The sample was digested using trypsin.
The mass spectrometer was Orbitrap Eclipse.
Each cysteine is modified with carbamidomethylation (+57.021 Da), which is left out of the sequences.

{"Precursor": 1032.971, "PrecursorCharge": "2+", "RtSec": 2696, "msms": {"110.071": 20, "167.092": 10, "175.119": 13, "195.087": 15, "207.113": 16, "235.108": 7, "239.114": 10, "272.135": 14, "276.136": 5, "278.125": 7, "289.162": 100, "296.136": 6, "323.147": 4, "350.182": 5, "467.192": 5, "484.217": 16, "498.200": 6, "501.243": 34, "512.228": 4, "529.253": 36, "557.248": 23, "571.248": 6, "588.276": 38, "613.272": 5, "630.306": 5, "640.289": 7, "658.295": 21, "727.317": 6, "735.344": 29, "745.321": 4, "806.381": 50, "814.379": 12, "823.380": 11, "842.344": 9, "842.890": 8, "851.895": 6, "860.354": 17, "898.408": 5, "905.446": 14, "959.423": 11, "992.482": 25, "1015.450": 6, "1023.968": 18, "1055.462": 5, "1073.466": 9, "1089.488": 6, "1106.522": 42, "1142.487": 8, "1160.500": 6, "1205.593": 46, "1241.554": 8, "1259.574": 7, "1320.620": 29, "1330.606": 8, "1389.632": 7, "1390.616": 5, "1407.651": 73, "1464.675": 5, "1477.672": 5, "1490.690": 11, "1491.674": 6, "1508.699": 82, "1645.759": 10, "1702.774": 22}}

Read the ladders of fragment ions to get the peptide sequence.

The neutral mass calculated from the precursor m/z 1032.971 and charge 2+ is 2063.927 Da.

y series, C-terminal end first, starting from the mass of water plus a proton (19.018):
y1 175.119: +156.101 = R
y2 289.162: +114.043 = N
y4 501.243: +212.081 = a mass that would fit D + P
y5 588.276: +87.033 = S
y6 735.344: +147.068 = F
y7 806.381: +71.037 = A
y8 905.446: +99.065 = V
y9 992.482: +87.036 = S
y10 1106.522: +114.040 = N
y11 1205.593: +99.071 = V
y12 1320.620: +115.027 = D
y13 1407.651: +87.031 = S
y14 1508.699: +101.048 = T
y15 1645.759: +137.060 = H
y16 1702.774: +57.015 = G
MH+ exceeds the last y ion by 362.16, corresponding to a gap of unknown composition

With a proton (1.007) as the starting point, the b ladder from the N-terminus reads:
b2 235.108: +234.101 = a mass that would fit A + Y, or F + S, or H + P
b(n) 557.248: +322.140 = a gap of unknown composition
b(n) 658.295: +101.047 = T
b(n) 745.321: +87.026 = S
b(n) 860.354: +115.033 = D
b(n) 959.423: +99.069 = V
b(n) 1073.466: +114.043 = N
b(n) 1160.500: +87.034 = S
b(n) 1259.574: +99.074 = V
b(n) 1330.606: +71.032 = A
b(n) 1477.672: +147.066 = F

Across the two ladders, b 235.108 to the complement of y 1702.774: 128.06 = Q

That gives [234.101 Da]QGHTSDVNSVAFS[212.081 Da]NR; these steps do not settle the rest.

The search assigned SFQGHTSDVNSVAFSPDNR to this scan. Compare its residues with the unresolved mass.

234.101 Da is SF, whose residues add up to 234.100.
212.081 Da is PD, whose residues add up to 212.080.
Whole peptide: calculated 2063.930 Da, measured 2063.927.

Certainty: 99%
Fragment annotation:
m/z 110.071: imm(H)
m/z 167.092: internal-GH-CO
m/z 175.119: y1
m/z 195.087: internal-GH
m/z 207.113: a2
m/z 235.108: b2
m/z 239.114: internal-HT
m/z 272.135: y2-NH3
m/z 276.136: internal-FQ
m/z 278.125: internal-GHT-H2O
m/z 289.162: y2
m/z 296.136: internal-GHT
m/z 323.147: internal-QGH
m/z 484.217: y4-NH3
m/z 501.243: y4
m/z 529.253: a5
m/z 557.248: b5
m/z 571.248: y5-NH3
m/z 588.276: y5
m/z 640.289: b6-H2O
m/z 658.295: b6
m/z 727.317: b7-H2O
m/z 735.344: y6
m/z 745.321: b7
m/z 806.381: y7
m/z 814.379: y15-H2O^2
m/z 823.380: y15^2
m/z 842.344: b8-H2O
m/z 842.890: y16-H2O^2
m/z 851.895: y16^2
m/z 860.354: b8
m/z 905.446: y8
m/z 959.423: b9
m/z 992.482: y9
m/z 1023.968: precursor-H2O^2
m/z 1055.462: b10-H2O
m/z 1073.466: b10
m/z 1089.488: y10-NH3
m/z 1106.522: y10
m/z 1142.487: b11-H2O
m/z 1160.500: b11
m/z 1205.593: y11
m/z 1241.554: b12-H2O
m/z 1259.574: b12
m/z 1320.620: y12
m/z 1330.606: b13
m/z 1389.632: y13-H2O
m/z 1390.616: y13-NH3
m/z 1407.651: y13
m/z 1477.672: b14
m/z 1490.690: y14-H2O
m/z 1491.674: y14-NH3
m/z 1508.699: y14
m/z 1645.759: y15
m/z 1702.774: y16